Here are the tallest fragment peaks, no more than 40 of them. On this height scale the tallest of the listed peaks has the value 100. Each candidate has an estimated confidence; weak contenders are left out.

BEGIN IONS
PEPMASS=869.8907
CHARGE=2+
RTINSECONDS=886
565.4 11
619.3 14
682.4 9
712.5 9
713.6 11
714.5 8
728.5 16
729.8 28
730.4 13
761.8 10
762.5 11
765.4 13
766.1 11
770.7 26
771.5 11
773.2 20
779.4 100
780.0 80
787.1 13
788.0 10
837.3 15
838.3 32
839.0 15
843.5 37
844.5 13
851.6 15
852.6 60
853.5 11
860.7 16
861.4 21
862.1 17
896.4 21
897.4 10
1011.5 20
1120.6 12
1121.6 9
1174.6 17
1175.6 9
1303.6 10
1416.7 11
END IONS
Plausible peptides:
#1 GHKLEYN[Deamidated]YNSHNVY: probable
#2 GHKLEYNYN[Deamidated]SHNVY: outside chance
Formula: C78H107N21O25; Matched intensity: 42%; Backbone bonds with an ion: 8 of 13; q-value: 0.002; Protein: Green fluorescent protein (GFP, P42212); Location: 138-151; Protein's organism: Aequorea victoria; Residues the ladder does not order: G1-H2, Y8-N9, S10-V13
Annotation for the first candidate: 565.4 b5, 619.3 y5, 728.5 b6, 773.2 y12++, 779.4 b13++, 843.5 b7, 844.5 b7 iso1, 896.4 y7, 897.4 y7 iso1, 1011.5 y8, 1120.6 b9, 1121.6 b9 iso1, 1174.6 y9, 1175.6 y9 iso1, 1303.6 y10, 1416.7 y11

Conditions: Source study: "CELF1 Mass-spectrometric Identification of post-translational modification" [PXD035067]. The sample under study is from Homo sapiens. Recorded for this sample: strain: MCF-10A; material: cells, GFP-CELF1 immunoprecipitate gel band; genotype: overexpression of GFP-tagged wild-type CELF1; extract: chymotrypsin digest. The proteins underwent chymotrypsin digestion. The instrument in this experiment was Orbitrap Fusion Lumos; ions were fragmented by CID. MS2 resolution: low (0.5 m/z tolerance).